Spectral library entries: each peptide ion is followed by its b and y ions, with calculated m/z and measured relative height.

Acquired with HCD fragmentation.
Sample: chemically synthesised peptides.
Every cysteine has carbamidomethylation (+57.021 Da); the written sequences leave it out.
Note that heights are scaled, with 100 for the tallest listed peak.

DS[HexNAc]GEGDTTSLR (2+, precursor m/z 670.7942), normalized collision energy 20
175.119 ... 7% [y1]
375.235 ... 5% [y3]
406.146 ... 5% [b2]
468.225 ... 48% [y9^2]
476.283 ... 15% [y4]
577.330 ... 28% [y5]
692.357 ... 14% [y6]
749.379 ... 100% [y7]
878.421 ... 16% [y8]
935.443 ... 40% [y9]

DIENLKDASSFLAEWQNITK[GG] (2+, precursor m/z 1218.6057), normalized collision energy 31
229.118 ... 9% [b2]
261.156 ... 46% [y1]
358.161 ... 12% [b3]
362.203 ... 100% [y2]
472.204 ... 19% [b4]
475.287 ... 16% [y3]
585.288 ... 20% [b5]
589.330 ... 22% [y4]
828.410 ... 18% [b7]
899.447 ... 14% [b8]
903.468 ... 14% [y6]
1032.511 ... 7% [y7]
1103.548 ... 6% [y8]
1220.579 ... 9% [b11]
1404.701 ... 7% [b13]
1533.743 ... 12% [b14]

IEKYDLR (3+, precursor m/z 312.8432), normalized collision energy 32
175.119 ... 29% [y1]
288.203 ... 100% [y2]
347.698 ... 2% [y5^2]
403.230 ... 16% [y3]
566.293 ... 34% [y4]
694.388 ... 1% [y5]

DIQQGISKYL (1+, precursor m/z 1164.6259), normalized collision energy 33
229.118 ... 14% [b2]
295.165 ... 12% [y2]
357.177 ... 39% [b3]
423.260 ... 16% [y3]
485.235 ... 10% [b4]
510.292 ... 28% [y4]
542.257 ... 100% [b5]
623.376 ... 4% [y5]
655.341 ... 17% [b6]
680.398 ... 20% [y6]
742.373 ... 9% [b7]
808.456 ... 7% [y7]
936.515 ... 5% [y8]
1033.531 ... 28% [b9]

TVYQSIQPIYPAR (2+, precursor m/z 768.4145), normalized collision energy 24
175.119 ... 2% [y1]
201.123 ... 20% [b2]
343.209 ... 41% [y3]
364.187 ... 10% [b3]
492.245 ... 11% [b4]
506.272 ... 16% [y4]
579.277 ... 8% [b5]
586.825 ... 4% [y10^2]
619.356 ... 2% [y5]
668.356 ... 24% [y11^2]
692.361 ... 5% [b6]
716.409 ... 100% [y6]
820.420 ... 7% [b7]
844.468 ... 60% [y7]
957.552 ... 25% [y8]
1030.557 ... 3% [b9]
1044.584 ... 51% [y9]
1172.642 ... 20% [y10]
1193.620 ... 4% [b10]
1335.706 ... 18% [y11]

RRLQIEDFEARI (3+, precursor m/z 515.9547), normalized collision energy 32
132.102 ... 11% [y1]
277.680 ... 6% [b4^2]
359.240 ... 44% [y3]
398.743 ... 11% [b6^2]
426.294 ... 11% [b3]
456.257 ... 100% [b7^2]
488.283 ... 17% [y4]
529.791 ... 17% [b8^2]
594.312 ... 94% [b9^2]
629.831 ... 17% [b10^2]
635.351 ... 33% [y5]
750.378 ... 22% [y6]
879.421 ... 17% [y7]

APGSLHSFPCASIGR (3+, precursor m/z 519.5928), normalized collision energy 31
169.097 ... 12% [b2]
175.119 ... 4% [y1]
232.140 ... 7% [y2]
282.150 ... 2% [b6^2]
325.666 ... 3% [b7^2]
332.166 ... 3% [y6^2]
345.224 ... 8% [y3]
380.692 ... 100% [y7^2]
399.201 ... 3% [b8^2]
432.257 ... 36% [y4]
447.727 ... 2% [b9^2]
454.226 ... 6% [y8^2]
503.294 ... 46% [y5]
527.742 ... 3% [b10^2]
563.294 ... 4% [b6]
566.272 ... 17% [y10^2]
622.814 ... 3% [y11^2]
650.326 ... 5% [b7]
663.324 ... 37% [y6]
666.330 ... 6% [y12^2]
694.841 ... 49% [y13^2]
743.367 ... 28% [y14^2]
760.377 ... 96% [y7]
797.394 ... 16% [b8]
907.445 ... 14% [y8]
994.477 ... 25% [y9]
1131.536 ... 4% [y10]

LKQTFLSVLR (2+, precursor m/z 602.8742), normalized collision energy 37
175.119 ... 20% [y1]
242.186 ... 21% [b2]
288.203 ... 5% [y2]
370.245 ... 19% [b3]
387.271 ... 5% [y3]
471.293 ... 2% [b4]
474.303 ... 21% [y4]
546.332 ... 10% [y9^2]
587.388 ... 23% [y5]
618.361 ... 2% [b5]
731.445 ... 1% [b6]
734.456 ... 33% [y6]
818.477 ... 2% [b7]
835.504 ... 70% [y7]
963.562 ... 100% [y8]
1091.657 ... 2% [y9]

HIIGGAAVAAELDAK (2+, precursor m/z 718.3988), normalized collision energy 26
147.113 ... 5% [y1]
218.150 ... 12% [y2]
251.150 ... 93% [b2]
333.177 ... 5% [y3]
364.234 ... 21% [b3]
395.732 ... 2% [b9^2]
421.256 ... 4% [b4]
431.251 ... 3% [b10^2]
446.261 ... 4% [y4]
478.277 ... 2% [b5]
495.772 ... 2% [b11^2]
549.314 ... 5% [b6]
575.304 ... 3% [y5]
620.352 ... 4% [b7]
646.341 ... 5% [y6]
717.378 ... 9% [y7]
719.420 ... 8% [b8]
790.457 ... 4% [b9]
816.446 ... 5% [y8]
861.494 ... 3% [b10]
887.483 ... 7% [y9]
958.520 ... 3% [y10]
990.537 ... 6% [b11]
1015.542 ... 8% [y11]
1072.563 ... 36% [y12]
1103.621 ... 2% [b12]
1185.647 ... 100% [y13]
1218.648 ... 7% [b13]
1289.685 ... 3% [b14]
1298.731 ... 8% [y14]

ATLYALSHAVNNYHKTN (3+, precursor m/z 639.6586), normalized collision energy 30
133.061 ... 8% [y1]
173.092 ... 44% [b2]
234.108 ... 7% [y2]
286.176 ... 8% [b3]
331.666 ... 1% [y5^2]
362.203 ... 23% [y3]
388.688 ... 2% [y6^2]
429.229 ... 4% [b8^2]
445.709 ... 5% [y7^2]
449.239 ... 8% [b4]
499.262 ... 16% [y4]
520.277 ... 4% [b5]
530.762 ... 4% [y9^2]
571.304 ... 1% [b11^2]
599.292 ... 19% [y10^2]
628.325 ... 2% [b12^2]
642.808 ... 32% [y11^2]
662.326 ... 5% [y5]
699.350 ... 38% [y12^2]
734.868 ... 79% [y13^2]
776.369 ... 5% [y6]
816.400 ... 100% [y14^2]
857.452 ... 4% [b8]
872.942 ... 43% [y15^2]
890.411 ... 12% [y7]
923.466 ... 5% [y16^2]
989.480 ... 8% [y8]
1027.557 ... 1% [b10]
1060.517 ... 8% [y9]
1197.576 ... 3% [y10]
1284.608 ... 3% [y11]

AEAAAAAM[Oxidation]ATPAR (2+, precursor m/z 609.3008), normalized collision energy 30
175.119 ... 9% [y1]
201.087 ... 79% [b2]
272.124 ... 96% [b3]
331.668 ... 5% [y6^2]
343.161 ... 46% [b4]
343.209 ... 59% [y3]
367.187 ... 9% [y7^2]
402.705 ... 5% [y8^2]
414.198 ... 32% [b5]
438.224 ... 9% [y9^2]
444.257 ... 26% [y4]
473.742 ... 6% [y10^2]
485.235 ... 20% [b6]
509.261 ... 2% [y11^2]
515.294 ... 35% [y5]
556.273 ... 7% [b7]
662.329 ... 47% [y6]
703.308 ... 6% [b8]
733.366 ... 92% [y7]
774.345 ... 2% [b9]
804.403 ... 100% [y8]
875.440 ... 91% [y9]
946.477 ... 37% [y10]
1017.515 ... 34% [y11]

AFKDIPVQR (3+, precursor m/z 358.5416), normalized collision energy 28
175.119 ... 23% [y1]
219.113 ... 6% [b2]
231.621 ... 4% [b4^2]
250.153 ... 65% [y4^2]
303.178 ... 100% [y2]
336.689 ... 7% [b6^2]
347.208 ... 5% [b3]
386.224 ... 1% [b7^2]
402.246 ... 95% [y3]
428.256 ... 7% [y7^2]
462.235 ... 50% [b4]
499.299 ... 86% [y4]
501.790 ... 2% [y8^2]
575.319 ... 44% [b5]
612.383 ... 5% [y5]
672.372 ... 2% [b6]
727.410 ... 9% [y6]